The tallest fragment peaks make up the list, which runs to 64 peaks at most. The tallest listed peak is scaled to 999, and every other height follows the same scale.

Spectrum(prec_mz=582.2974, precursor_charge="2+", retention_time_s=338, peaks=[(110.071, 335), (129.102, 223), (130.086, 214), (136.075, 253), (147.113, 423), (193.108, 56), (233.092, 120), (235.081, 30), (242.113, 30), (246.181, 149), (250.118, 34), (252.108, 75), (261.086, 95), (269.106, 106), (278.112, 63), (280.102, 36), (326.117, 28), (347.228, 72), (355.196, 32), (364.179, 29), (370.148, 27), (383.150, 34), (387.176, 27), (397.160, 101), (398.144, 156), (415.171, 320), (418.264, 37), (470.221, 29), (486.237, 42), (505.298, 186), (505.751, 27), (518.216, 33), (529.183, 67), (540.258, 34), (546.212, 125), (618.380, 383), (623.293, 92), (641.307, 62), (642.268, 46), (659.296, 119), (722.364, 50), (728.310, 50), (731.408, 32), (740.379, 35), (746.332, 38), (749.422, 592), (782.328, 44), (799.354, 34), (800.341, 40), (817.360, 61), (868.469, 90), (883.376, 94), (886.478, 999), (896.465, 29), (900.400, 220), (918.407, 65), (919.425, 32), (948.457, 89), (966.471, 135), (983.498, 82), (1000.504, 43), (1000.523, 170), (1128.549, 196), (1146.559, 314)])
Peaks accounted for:
  110.071 imm H
  129.102 y(1)-H2O
  130.086 y(1)-NH3
  136.075 imm Y
  147.113 y(1)
  246.181 y(2)
  250.118 a(2)
  252.108 int NH
  261.086 b(2)-NH3
  269.106 int HM
  278.112 b(2)
  347.228 y(3)
  383.150 int NHM
  387.176 a(3)
  397.160 b(3)-H2O
  398.144 b(3)-NH3
  415.171 b(3)
  418.264 y(4)
  505.298 y(5)
  518.216 a(4)
  529.183 b(4)-NH3
  546.212 b(4)
  618.380 y(6)
  642.268 b(5)-NH3
  659.296 b(5)
  728.310 b(6)-H2O
  731.408 y(7)-H2O
  746.332 b(6)
  749.422 y(7)
  799.354 b(7)-H2O
  800.341 b(7)-NH3
  817.360 b(7)
  868.469 y(8)-H2O
  886.478 y(8)
  900.400 b(8)-H2O
  918.407 b(8)
  983.498 y(9)-NH3
  1000.523 y(9)
Peptide call: YNHMLSATVK
ID confidence: almost certain
Mods: none | Theoretical neutral mass: 1162.5805 Da | Precursor error: -0.2 ppm | Matched intensity: 78% | Bonds covered: 9 of 9

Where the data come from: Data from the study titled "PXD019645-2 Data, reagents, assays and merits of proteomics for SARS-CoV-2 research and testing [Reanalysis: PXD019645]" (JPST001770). Enzyme used for proteolysis: trypsin. The instrument used was Orbitrap Fusion Lumos.